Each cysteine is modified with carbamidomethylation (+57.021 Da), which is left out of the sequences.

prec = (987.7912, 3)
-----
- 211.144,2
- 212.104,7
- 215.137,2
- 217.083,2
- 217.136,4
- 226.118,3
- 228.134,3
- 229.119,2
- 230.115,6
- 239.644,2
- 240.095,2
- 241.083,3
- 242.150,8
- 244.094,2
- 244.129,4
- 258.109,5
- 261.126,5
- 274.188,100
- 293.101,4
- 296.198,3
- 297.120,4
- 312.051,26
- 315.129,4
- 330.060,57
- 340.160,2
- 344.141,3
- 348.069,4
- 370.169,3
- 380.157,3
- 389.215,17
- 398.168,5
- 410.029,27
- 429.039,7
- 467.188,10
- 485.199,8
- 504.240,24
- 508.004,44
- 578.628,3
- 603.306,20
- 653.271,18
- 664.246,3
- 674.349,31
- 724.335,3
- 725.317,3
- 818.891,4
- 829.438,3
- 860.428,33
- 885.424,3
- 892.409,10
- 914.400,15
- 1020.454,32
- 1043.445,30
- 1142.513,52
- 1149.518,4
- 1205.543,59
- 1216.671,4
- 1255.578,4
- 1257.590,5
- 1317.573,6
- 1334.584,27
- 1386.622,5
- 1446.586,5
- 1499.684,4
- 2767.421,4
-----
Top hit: [Gln->pyro-Glu]-QGTQSWKDEVLMIQEGQCWAVDDVR [secure, 98%]
Modified residues: cyclisation to pyroglutamate on the N-terminus
Elemental formula: C127H193N35O43S2
Calculated mass: 2960.3433 Da
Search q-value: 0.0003
Precursor neutral mass: 2960.352 Da
Residues the ladder does not order: Q1-Q4, W6-D8, L11-M12, I13-Q14, G16-Q17, V24-R25
Assignments:
  212.104 internal TQ-H2O
  229.119 internal EV
  230.115 internal TQ
  242.150 internal IQ
  244.129 internal KD
  258.109 internal QE
  274.188 y2
  297.120 internal QEG-H2O
  315.129 internal QEG
  380.157 b4-H2O
  389.215 y3
  398.168 b4
  467.188 b5-H2O
  485.199 b5
  504.240 y4
  603.306 y5
  653.271 b6-H2O
  674.349 y6
  860.428 y7
  914.400 b8
  1020.454 y8
  1043.445 b9
  1142.513 b10
  1205.543 y10
  1334.584 y11
  1386.622 b12

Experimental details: Runs appear to be phosphoproteomic analyses (HAMMOC phosphopeptide enrichment) of Klebsiella pneumoniae and a magA-related sample. Phosphopeptide enrichment by HAMMOC; proteomics LC-MS/MS processed with MaxQuant. For digestion, trypsin was used.